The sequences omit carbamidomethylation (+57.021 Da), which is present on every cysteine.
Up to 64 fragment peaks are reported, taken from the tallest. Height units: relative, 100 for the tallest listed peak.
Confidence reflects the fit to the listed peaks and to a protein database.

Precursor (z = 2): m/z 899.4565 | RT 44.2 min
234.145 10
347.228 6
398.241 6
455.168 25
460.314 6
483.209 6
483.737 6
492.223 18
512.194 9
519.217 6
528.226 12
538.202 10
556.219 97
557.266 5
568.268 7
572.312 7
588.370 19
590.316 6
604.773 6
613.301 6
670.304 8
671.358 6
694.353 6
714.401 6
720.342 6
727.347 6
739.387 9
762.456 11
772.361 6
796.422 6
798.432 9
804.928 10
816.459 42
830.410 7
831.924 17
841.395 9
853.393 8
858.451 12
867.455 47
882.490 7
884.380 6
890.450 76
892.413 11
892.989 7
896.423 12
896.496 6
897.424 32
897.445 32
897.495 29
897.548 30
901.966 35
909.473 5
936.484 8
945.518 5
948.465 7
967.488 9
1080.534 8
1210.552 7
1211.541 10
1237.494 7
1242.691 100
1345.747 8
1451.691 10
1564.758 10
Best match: (+42.01)-M(+15.99)QHTPVTIEDQLISK
Estimated confidence: 0.99
Lower-ranked matches: nothing close
Elemental formula: C77H128N20O27S | Precursor error: +0.3 ppm | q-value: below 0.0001 | Measured neutral mass: 1796.898 Da | Residues the ladder does not order: Q2-H3, P5-T7, E9-D10, S14-K15
Fragment matches: 234.145: y2, 347.228: y3, 460.314: y4, 588.370: y5, 945.518: y8, 1242.691: y11, 804.928: y14 2+, 455.168: b3, 556.219: b4, 853.393: b7, 483.737: b8 2+, 1210.552: b10, 1451.691: b12, 1564.758: b13, 796.422: y14-NH3 2+, 538.202: b4-H2O, 948.465: b8-H2O, 528.226: a4, 867.455: precursor-CH4SO 2+, 890.450: precursor-H2O 2+

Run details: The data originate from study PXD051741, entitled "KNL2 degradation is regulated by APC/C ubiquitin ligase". organism=Arabidopsis thaliana. The study asks how the kinetochore protein KNL2 is degraded in Arabidopsis and tests the role of the APC/C ubiquitin ligase. Tagged KNL2 was affinity-purified from Arabidopsis suspension cells, and the co-purified proteins were identified by gel-based LC-MS/MS to find interaction partners, including ubiquitin-pathway proteins. Recorded for this sample: extract: IgG bead affinity purification, in-gel tryptic digest. The protease used was trypsin. Acquisition instrument: maXis.